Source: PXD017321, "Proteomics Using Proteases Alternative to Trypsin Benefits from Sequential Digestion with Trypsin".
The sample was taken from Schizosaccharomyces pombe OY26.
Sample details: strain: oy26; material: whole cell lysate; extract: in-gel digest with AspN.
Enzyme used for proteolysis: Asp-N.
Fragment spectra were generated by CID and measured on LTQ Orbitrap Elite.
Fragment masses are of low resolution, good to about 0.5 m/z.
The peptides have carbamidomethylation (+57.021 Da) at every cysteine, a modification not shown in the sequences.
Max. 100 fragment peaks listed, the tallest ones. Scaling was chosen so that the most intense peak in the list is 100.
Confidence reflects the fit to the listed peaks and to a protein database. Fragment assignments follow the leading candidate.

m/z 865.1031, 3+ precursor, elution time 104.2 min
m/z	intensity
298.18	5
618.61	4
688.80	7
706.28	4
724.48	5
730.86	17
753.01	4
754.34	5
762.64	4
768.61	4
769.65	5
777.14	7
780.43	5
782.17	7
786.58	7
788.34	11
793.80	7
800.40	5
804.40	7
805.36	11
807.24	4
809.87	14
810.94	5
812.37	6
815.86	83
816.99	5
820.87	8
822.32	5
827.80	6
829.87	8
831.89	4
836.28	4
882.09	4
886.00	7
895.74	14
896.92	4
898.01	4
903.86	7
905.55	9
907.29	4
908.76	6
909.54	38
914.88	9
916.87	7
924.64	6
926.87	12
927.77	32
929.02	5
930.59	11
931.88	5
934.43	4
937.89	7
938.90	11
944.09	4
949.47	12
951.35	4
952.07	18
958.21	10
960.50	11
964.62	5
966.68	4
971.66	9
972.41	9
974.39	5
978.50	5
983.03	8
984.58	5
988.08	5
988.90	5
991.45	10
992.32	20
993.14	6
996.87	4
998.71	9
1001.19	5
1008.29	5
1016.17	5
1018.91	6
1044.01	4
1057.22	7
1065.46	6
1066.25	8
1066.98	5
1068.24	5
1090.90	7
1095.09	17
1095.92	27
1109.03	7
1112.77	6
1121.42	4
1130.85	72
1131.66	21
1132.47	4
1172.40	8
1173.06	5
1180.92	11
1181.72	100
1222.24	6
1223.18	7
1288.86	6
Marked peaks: {"804.40": "y7", "706.28": "b6", "805.36": "b7 +V", "895.74": "b16(2+)", "1095.09": "b19(2+) +ENR", "1130.85": "b20(2+) +A", "1180.92": "b21(2+) +T", "905.55": "a8", "788.34": "b14(2+) or b7-17"}
Peptide candidates: {"DLAQFMVQNKLSAEDVENRATTL": "90%"}
Calculated mass: 2592.2854 Da | Error: +0.8 ppm | Share of listed intensity explained: 15% | Bond coverage: 6 of 22 | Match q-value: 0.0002 | From protein: Pyruvate carboxylase (pyr1, Q9UUE1) | Species: Schizosaccharomyces pombe